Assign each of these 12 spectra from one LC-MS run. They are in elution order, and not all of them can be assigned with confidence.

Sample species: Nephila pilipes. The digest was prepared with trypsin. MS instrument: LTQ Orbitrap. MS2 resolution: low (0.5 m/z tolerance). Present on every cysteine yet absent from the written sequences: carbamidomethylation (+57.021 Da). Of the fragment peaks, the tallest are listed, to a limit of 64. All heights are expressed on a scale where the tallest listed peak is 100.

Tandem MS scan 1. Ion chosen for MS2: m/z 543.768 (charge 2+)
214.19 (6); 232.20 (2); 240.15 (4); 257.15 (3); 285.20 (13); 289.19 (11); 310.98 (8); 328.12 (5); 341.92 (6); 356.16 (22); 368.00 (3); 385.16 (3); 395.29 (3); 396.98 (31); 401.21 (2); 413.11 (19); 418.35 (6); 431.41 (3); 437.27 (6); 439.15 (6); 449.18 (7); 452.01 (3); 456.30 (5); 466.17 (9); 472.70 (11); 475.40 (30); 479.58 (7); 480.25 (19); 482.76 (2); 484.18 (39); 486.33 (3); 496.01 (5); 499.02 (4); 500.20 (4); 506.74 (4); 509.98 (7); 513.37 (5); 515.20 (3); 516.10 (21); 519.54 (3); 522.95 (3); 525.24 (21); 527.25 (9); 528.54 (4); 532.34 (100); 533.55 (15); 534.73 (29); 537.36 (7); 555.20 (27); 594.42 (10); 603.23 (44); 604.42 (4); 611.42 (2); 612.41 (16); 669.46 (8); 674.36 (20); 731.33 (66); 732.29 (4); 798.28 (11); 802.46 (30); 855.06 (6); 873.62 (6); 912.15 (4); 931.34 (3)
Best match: AAAAAGAAGGEGGR
Confidence: almost certain
Matched peaks:
mz,ion
232.20,y(2)
257.15,a(4)
285.20,b(4)
289.19,y(3)
328.12,a(5)
356.16,b(5)
385.16,a(6)
395.29,b(6)-H2O
401.21,y(4)-NH3
413.11,b(6)
418.35,y(4)
456.30,a(7)
466.17,b(7)-H2O
472.70,y(12)++
475.40,y(5)
484.18,b(7)
515.20,y(6)-NH3
527.25,a(8)
532.34,y(6)
534.73,p-H2O++
537.36,b(8)-H2O
555.20,b(8)
594.42,b(9)-H2O
603.23,y(7)
604.42,y(7) 13C
612.41,b(9)
669.46,b(10)
674.36,y(8)
731.33,y(9)
732.29,y(9) 13C
798.28,b(11)
802.46,y(10)

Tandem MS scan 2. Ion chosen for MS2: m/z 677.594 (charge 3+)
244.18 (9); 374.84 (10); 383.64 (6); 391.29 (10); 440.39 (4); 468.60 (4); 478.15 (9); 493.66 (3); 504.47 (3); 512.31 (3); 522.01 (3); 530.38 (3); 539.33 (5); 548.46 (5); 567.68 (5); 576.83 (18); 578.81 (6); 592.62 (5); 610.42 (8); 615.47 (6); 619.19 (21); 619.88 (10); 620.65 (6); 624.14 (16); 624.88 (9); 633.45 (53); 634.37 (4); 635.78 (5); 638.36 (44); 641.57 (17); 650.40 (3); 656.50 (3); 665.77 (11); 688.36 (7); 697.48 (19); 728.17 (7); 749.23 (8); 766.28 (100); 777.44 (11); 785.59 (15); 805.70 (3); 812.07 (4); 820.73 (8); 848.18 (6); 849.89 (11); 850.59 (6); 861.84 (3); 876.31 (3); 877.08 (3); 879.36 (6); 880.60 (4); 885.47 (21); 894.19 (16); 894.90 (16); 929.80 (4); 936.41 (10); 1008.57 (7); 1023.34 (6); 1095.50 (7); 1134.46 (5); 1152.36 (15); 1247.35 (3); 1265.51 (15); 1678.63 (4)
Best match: unknown

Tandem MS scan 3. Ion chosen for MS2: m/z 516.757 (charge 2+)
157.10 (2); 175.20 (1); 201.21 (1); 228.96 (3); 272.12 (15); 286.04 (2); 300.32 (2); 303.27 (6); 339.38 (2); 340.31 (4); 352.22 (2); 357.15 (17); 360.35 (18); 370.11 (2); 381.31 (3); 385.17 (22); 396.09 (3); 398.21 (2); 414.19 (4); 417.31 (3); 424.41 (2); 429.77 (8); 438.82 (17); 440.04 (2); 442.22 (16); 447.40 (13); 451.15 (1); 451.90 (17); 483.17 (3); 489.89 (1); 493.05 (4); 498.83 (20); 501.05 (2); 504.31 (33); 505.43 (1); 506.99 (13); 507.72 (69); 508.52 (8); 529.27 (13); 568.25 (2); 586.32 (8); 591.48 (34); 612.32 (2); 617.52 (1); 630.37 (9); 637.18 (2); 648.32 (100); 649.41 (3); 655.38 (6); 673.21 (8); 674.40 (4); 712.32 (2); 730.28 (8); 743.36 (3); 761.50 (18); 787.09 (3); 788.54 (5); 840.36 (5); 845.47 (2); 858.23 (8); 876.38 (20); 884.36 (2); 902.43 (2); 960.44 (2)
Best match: GVDLGSGSGGAR
Confidence: almost certain
Matched peaks:
mz,ion
272.12,b(3)
303.27,y(3)
357.15,a(4)
360.35,y(4)
381.31,y(9)++
385.17,b(4)
414.19,a(5)
438.82,y(10)++
442.22,b(5)
447.40,y(5)
504.31,y(6)
505.43,y(6) 13C
507.72,p-H2O++
529.27,b(6)
568.25,b(7)-H2O
586.32,b(7)
591.48,y(7)
630.37,y(8)-H2O
648.32,y(8)
649.41,y(8) 13C
655.38,b(8)-H2O
673.21,b(8)
674.40,b(8) 13C
730.28,b(9)
743.36,y(9)-H2O
761.50,y(9)
840.36,b(11)-H2O
876.38,y(10)

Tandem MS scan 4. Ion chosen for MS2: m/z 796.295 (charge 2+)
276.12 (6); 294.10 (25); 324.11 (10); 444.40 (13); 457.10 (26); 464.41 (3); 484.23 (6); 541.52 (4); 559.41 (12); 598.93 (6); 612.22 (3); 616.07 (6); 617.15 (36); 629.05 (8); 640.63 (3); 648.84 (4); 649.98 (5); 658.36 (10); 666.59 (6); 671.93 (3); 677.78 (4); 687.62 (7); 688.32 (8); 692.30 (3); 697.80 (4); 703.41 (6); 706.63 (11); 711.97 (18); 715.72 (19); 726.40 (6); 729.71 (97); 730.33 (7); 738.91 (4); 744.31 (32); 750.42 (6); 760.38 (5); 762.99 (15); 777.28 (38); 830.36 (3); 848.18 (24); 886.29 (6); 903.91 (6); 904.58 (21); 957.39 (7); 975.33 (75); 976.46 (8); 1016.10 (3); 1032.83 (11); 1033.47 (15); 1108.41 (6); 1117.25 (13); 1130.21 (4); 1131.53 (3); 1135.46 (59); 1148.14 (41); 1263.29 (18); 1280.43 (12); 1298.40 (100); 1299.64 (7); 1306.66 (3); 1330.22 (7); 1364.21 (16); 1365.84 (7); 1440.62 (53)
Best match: KVTDN[Deamidated]GQCACYCN[Deamidated]
Confidence: almost certain
Matched peaks:
mz,ion
276.12,y(2)-H2O
294.10,y(2)
444.40,b(4)
457.10,y(3)
559.41,b(5)
616.07,b(6)
617.15,y(4)
688.32,y(5)
726.40,b(7)-H2O
729.71,b(12)++
744.31,b(7)
848.18,y(6)
886.29,b(8)-H2O
904.58,b(8)
957.39,b(9)-H2O
975.33,b(9)
976.46,b(9) 13C
1016.10,y(8)-NH3
1033.47,y(8)
1117.25,b(10)-H2O
1130.21,y(9)-H2O
1135.46,b(10)
1148.14,y(9)
1263.29,y(10)
1280.43,b(11)-H2O
1298.40,b(11)
1364.21,y(11)
1440.62,b(12)-H2O

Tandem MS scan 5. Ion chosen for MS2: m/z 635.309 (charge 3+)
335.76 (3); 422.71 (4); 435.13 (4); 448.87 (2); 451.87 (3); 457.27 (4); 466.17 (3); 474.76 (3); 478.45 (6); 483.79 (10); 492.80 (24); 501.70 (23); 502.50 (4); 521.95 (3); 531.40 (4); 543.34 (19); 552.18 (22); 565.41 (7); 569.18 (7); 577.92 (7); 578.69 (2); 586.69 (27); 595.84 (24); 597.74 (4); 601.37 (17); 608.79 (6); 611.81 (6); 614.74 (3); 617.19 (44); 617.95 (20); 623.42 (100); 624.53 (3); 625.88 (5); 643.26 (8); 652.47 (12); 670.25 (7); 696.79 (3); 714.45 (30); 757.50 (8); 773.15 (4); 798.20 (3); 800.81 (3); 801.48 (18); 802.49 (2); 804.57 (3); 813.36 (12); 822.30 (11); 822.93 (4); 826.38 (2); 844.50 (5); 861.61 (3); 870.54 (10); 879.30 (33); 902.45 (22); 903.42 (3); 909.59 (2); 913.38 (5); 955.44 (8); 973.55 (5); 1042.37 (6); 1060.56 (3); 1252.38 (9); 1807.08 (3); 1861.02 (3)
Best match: NRAEAGASSSATSIN[Ammonia-loss]GSVNK
Confidence: more likely than not
Close rivals: NRAEAGASSSATSINGSVN[Ammonia-loss]K (less likely)
Same sequence; the site is what is uncertain.
Matched peaks, assuming the first:
mz,ion
335.76,b(7)++
422.71,b(9)++
451.87,y(9)++
457.27,b(10)-H2O++
478.45,y(10)-H2O++
492.80,b(11)-H2O++
501.70,b(11)++
521.95,y(11)-H2O++
543.34,b(12)-H2O++
552.18,b(12)++
565.41,y(12)-H2O++
595.84,b(13)++
601.37,y(6)
652.47,b(14)++ or b(7)-H2O
670.25,b(7)
714.45,y(7)
757.50,b(8)
801.48,y(8)
802.49,y(8) 13C
813.36,b(18)-H2O++
822.30,b(18)++
826.38,b(9)-H2O
844.50,b(9)
870.54,b(19)-H2O++
879.30,b(19)++
902.45,y(9)
903.42,y(9) 13C
913.38,b(10)-H2O
973.55,y(10)
1060.56,y(11)

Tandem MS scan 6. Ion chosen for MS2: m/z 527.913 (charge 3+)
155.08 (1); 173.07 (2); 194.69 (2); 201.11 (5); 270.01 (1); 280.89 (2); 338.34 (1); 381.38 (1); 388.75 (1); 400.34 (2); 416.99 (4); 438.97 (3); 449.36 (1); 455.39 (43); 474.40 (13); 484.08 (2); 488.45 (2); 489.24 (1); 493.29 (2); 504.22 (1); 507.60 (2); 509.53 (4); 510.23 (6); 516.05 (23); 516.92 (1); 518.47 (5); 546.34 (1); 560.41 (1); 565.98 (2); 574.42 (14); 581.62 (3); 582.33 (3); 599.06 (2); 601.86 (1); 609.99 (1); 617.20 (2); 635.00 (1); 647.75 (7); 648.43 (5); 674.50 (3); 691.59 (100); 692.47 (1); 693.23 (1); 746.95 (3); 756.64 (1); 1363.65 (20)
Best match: AESFSIANSDGN[Deamidated]GRR
Confidence: highly likely
Matched peaks:
mz,ion
173.07,a(2)
201.11,b(2)
280.89,y(5)++
438.97,y(8)++
455.39,y(13)-H2O+++
474.40,y(9)++
574.42,y(11)++
647.75,y(12)++
691.59,y(13)++
746.95,y(14)-H2O++
1363.65,y(13)-H2O

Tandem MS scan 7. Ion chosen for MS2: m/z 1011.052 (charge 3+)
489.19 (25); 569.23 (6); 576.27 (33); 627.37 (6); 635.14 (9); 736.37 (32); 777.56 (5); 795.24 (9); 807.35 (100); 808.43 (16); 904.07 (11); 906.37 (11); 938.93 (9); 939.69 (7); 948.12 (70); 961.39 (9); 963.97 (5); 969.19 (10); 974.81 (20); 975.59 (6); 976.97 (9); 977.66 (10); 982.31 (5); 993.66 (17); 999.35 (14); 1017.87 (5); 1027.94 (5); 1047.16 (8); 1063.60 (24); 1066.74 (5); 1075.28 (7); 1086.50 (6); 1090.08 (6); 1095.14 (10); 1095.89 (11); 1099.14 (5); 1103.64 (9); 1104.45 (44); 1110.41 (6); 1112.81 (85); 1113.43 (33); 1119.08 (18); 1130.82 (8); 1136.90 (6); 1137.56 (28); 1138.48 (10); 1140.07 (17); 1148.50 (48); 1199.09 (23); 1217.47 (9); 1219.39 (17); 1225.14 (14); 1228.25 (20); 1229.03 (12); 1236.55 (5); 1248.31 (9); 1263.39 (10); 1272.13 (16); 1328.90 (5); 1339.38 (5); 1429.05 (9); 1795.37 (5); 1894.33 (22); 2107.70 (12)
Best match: QCSCVCSGGNN[Deamidated]GGGGNNNVCAVACSPGCR
Confidence: more likely than not
Close rivals: QCSCVCSGGNNGGGGN[Deamidated]NNVCAVACSPGCR (less likely); QCSCVCSGGNNGGGGNN[Deamidated]NVCAVACSPGCR (less likely); QCSCVCSGGNNGGGGNNN[Deamidated]VCAVACSPGCR (less likely)
Same sequence; the site is what is uncertain.
Matched peaks, assuming the first:
mz,ion
489.19,y(4)
569.23,y(10)++
576.27,y(5)
635.14,b(5)
736.37,y(6)
795.24,b(6)
807.35,y(7)
808.43,y(7) 13C
904.07,y(18)++
906.37,y(8)
938.93,b(19)-H2O++
948.12,b(19)++
961.39,y(19)++
977.66,y(9)
1027.94,b(20)++
1047.16,y(21)++
1063.60,b(21)++
1075.28,y(22)++
1110.41,b(10)
1112.81,b(22)++
1119.08,y(23)++
1137.56,y(10)
1138.48,y(10) 13C
1148.50,b(23)++
1199.09,y(24)++
1219.39,b(24)-H2O++ or y(11)-NH3
1228.25,b(24)++
1236.55,y(11)
1248.31,y(25)++
1272.13,b(25)++
1328.90,y(26)++
1339.38,b(13)
1429.05,b(28)++
2107.70,b(21)-H2O

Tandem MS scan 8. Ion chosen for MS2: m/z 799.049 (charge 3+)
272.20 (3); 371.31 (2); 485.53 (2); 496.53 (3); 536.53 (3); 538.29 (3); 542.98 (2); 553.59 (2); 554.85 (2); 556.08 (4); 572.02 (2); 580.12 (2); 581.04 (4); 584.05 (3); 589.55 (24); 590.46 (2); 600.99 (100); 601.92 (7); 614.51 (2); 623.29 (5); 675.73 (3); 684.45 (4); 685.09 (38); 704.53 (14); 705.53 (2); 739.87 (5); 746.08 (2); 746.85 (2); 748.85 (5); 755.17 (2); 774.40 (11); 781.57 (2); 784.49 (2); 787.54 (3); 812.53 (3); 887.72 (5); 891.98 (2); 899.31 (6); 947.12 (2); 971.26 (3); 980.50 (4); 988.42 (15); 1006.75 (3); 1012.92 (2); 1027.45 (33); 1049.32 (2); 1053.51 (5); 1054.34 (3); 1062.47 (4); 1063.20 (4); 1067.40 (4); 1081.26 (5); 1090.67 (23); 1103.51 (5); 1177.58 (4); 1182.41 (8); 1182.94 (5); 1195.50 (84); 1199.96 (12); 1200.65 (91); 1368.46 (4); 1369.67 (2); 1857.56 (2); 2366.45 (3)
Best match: SKPAATGGNDQPAPN[Deamidated]TICENVPR
Confidence: almost certain
Matched peaks:
mz,ion
272.20,y(2)
371.31,y(3)
538.29,b(6)-H2O
589.55,b(13)-H2O++
600.99,y(10)++
614.51,y(5)
685.09,y(12)++
704.53,b(15)++
739.87,y(13)-H2O++
748.85,y(13)++
774.40,y(6)
784.49,b(9)
899.31,b(10)
988.42,y(8)
1006.75,y(19)++
1012.92,b(20)++
1027.45,b(11)
1053.51,b(21)-H2O++
1062.47,b(21)++
1090.67,y(21)++
1103.51,y(9)
1177.58,b(13)-H2O
1182.41,y(10)-H2O
1195.50,b(13)
1200.65,y(10)
1368.46,y(12)

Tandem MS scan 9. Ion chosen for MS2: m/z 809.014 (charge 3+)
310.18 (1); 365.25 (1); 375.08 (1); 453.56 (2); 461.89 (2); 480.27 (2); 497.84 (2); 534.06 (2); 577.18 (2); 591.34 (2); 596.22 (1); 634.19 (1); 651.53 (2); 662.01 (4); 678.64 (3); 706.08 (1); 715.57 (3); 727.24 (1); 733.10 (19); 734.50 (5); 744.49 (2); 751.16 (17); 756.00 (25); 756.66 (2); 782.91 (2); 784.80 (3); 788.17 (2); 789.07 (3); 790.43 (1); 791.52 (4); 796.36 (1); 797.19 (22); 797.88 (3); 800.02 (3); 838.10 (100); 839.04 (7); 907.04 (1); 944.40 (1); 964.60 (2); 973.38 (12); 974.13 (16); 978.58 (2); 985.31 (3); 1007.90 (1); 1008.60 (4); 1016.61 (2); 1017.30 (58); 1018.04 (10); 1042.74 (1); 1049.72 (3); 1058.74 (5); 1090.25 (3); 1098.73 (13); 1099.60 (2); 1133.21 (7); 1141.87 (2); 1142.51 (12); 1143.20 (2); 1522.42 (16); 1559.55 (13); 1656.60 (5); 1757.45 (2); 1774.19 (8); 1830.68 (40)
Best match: AASYSDGVN[Deamidated]GEM[Oxidation]YAGAGRPDEYK
Confidence: more likely than not
Close rivals: AASYSDGVN[Deamidated]GEMYAGAGRP[Oxidation]DEYK (less likely)
Same sequence; the site is what is uncertain.
Matched peaks, assuming the first:
mz,ion
480.27,b(5)
577.18,b(6)-H2O
591.34,b(12)-H2O++
733.10,b(8)-H2O or y(20)+++
751.16,b(8)
756.00,y(21)-NH3+++ or y(21)-H2O+++
838.10,y(15)++
973.38,y(18)++
1017.30,y(19)++
1098.73,y(20)++
1141.87,y(21)++
1559.55,y(14)
1656.60,y(15)-H2O
1830.68,y(17)

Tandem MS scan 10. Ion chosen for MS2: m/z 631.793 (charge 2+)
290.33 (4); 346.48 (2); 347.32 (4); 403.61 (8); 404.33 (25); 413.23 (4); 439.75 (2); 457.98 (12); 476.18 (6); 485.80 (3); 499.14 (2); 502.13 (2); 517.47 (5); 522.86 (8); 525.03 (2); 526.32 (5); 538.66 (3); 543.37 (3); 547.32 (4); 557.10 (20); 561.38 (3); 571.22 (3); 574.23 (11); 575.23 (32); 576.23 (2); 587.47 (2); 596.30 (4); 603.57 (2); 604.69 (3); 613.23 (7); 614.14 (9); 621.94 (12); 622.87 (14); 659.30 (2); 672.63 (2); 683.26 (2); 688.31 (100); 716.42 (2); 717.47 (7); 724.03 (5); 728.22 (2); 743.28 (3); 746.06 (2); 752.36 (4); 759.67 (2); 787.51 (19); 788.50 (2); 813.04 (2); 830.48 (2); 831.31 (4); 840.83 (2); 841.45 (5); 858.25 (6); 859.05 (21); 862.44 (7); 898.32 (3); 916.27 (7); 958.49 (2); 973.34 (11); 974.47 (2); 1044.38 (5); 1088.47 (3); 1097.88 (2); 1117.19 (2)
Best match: SMADAVGGGLGGN[Deamidated]R
Confidence: highly likely
Matched peaks:
mz,ion
404.33,y(4)
457.98,b(5)-H2O
476.18,b(5)
499.14,y(5)-H2O
522.86,y(12)++
547.32,a(6)
557.10,b(6)-H2O
574.23,y(6)
575.23,b(6)
576.23,b(6) 13C
614.14,b(7)-H2O or y(7)-NH3
622.87,p-H2O++
688.31,y(8)
728.22,b(9)-H2O
787.51,y(9)
788.50,y(9) 13C
858.25,y(10)
898.32,b(11)-H2O
916.27,b(11)
973.34,y(11) or b(12)
1044.38,y(12)
1088.47,b(13)

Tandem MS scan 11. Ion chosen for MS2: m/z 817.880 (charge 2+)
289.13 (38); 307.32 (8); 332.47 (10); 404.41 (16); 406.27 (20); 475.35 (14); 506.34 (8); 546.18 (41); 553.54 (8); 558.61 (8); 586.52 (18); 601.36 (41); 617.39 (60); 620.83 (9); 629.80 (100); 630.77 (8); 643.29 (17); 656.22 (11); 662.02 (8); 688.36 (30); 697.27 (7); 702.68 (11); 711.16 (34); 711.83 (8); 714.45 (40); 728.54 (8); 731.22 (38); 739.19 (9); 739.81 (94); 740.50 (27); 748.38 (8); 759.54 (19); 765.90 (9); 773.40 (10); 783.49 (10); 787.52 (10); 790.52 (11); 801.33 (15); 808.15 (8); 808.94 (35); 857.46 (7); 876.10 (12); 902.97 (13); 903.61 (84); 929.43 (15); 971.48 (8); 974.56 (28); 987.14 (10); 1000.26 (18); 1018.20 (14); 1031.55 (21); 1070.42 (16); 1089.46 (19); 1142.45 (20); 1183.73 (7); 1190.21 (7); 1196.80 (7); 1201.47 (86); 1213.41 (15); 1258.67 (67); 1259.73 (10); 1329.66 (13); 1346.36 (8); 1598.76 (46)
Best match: GVGYGP[Oxidation]GGASGAAAAADGGR
Confidence: more likely than not
Matched peaks:
mz,ion
289.13,y(3)
404.41,y(4)
406.27,a(5)
475.35,y(5)
546.18,y(6)
586.52,b(7)-H2O
601.36,y(15)++
617.39,y(7)
629.80,y(16)++
643.29,b(8)-H2O
688.36,y(8)
711.16,y(17)++
714.45,b(9)-H2O
739.81,y(18)++
759.54,y(9)
801.33,b(10)-H2O
808.94,p-H2O++
903.61,y(11)
929.43,b(12)-H2O
974.56,y(12)
1031.55,y(13)
1089.46,b(14)
1142.45,b(15)-H2O
1183.73,y(15)-H2O
1201.47,y(15)
1258.67,y(16)
1259.73,y(16) 13C

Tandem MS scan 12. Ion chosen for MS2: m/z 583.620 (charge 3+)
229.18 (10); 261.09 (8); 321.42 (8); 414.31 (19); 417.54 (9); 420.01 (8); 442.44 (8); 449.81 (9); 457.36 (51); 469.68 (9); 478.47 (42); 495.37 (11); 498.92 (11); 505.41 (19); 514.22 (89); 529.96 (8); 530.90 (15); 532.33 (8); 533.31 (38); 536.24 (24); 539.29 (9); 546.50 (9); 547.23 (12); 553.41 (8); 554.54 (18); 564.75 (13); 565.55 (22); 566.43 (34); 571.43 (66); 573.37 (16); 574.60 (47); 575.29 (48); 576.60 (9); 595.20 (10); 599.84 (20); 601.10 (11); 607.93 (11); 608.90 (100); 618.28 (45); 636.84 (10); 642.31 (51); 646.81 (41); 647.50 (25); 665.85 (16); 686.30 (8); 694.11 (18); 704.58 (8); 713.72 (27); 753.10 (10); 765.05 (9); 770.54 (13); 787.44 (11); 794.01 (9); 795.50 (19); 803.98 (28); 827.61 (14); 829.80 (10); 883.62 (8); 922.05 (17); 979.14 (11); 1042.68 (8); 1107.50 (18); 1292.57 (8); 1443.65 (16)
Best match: AAYGGLGGFGAGQQGPGQR
Confidence: almost certain
Matched peaks:
mz,ion
229.18,y(4)++
414.31,y(8)++
420.01,b(5)
449.81,y(9)++
457.36,y(4)
478.47,y(10)++
514.22,y(5)
533.31,b(6)
554.54,b(13)++
608.90,y(13)++
618.28,b(14)++
642.31,y(6)
646.81,b(15)++
686.30,b(16)-H2O++
694.11,y(15)++
770.54,y(7)
803.98,y(17)++
827.61,y(8)
1107.50,b(13)
1292.57,b(15)
1443.65,y(16)